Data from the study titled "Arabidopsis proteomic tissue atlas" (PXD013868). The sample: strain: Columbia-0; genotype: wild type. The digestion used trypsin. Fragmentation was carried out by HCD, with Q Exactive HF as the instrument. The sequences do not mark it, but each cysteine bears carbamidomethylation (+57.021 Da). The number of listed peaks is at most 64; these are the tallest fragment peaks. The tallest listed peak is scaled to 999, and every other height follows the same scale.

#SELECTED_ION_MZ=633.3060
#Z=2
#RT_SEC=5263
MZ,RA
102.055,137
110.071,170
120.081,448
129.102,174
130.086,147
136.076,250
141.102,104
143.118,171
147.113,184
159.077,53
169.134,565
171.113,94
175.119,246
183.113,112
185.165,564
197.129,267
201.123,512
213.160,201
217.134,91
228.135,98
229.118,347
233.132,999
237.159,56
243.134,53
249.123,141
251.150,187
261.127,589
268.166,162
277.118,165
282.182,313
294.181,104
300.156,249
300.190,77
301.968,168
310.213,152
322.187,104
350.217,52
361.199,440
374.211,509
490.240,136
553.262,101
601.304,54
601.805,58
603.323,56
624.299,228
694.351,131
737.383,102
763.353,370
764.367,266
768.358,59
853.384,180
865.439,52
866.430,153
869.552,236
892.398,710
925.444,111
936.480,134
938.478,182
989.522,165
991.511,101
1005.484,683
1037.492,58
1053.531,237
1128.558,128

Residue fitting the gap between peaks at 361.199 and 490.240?
Peak-to-peak difference 129.041; matches glutamate (E), residue mass 129.043.

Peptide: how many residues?
Number of residues: 9.

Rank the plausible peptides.
M[Oxidation]LLECLEWR (confidence 99%)

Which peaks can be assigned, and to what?
233.132: a2 | 892.398: y6 | 1005.484: y7 | 261.127: b2 | 374.211: b3 | 361.199: y2 | 763.353: y5 | 197.129: b2-CH4SO | 175.119: y1 | 624.299: p-H2O(2+) | 310.213: b3-CH4SO | 102.055: immonium E | 490.240: y3 | 601.805: p-CH4SO(2+) iso1 | 603.323: y4 | 601.304: p-CH4SO(2+)

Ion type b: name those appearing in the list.
b2 and b3.